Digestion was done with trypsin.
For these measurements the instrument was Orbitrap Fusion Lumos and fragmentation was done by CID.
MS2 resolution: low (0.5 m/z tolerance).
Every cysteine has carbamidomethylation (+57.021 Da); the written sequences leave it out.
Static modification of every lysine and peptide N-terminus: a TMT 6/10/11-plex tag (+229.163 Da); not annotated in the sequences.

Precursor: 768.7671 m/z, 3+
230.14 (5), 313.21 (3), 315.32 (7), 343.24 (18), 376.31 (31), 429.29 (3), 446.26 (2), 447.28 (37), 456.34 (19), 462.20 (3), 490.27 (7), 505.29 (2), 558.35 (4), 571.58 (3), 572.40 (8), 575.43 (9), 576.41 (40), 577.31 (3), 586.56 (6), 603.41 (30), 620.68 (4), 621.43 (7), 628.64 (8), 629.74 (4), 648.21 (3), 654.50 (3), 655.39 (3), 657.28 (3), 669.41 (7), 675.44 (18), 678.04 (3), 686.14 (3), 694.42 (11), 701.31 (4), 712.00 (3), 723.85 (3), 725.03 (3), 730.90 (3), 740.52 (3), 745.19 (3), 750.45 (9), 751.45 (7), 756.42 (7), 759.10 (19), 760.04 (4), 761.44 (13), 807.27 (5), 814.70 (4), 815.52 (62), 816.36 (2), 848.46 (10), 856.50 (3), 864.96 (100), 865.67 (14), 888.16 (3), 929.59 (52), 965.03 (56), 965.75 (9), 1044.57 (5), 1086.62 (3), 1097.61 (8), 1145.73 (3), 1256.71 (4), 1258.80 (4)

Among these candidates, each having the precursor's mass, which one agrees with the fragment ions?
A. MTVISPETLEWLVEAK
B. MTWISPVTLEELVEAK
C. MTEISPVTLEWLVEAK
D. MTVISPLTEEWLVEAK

B
Counting the matched b and y ions gives 8 for A, 11 for B, 6 for C and 8 for D.

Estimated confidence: high
Assignments:
864.96 b13^2
815.52 b12^2
965.03 b15^2
929.59 b14^2
576.41 y3
447.28 y2
376.31 y1
759.10 b11^2
675.44 y4
761.44 b4
694.42 b10^2
848.46 b5
1044.57 b7
1258.80 b9
558.35 y3-H2O
577.31 y3+i
648.21 b3
462.20 b2
429.29 y2-H2O
1145.73 b8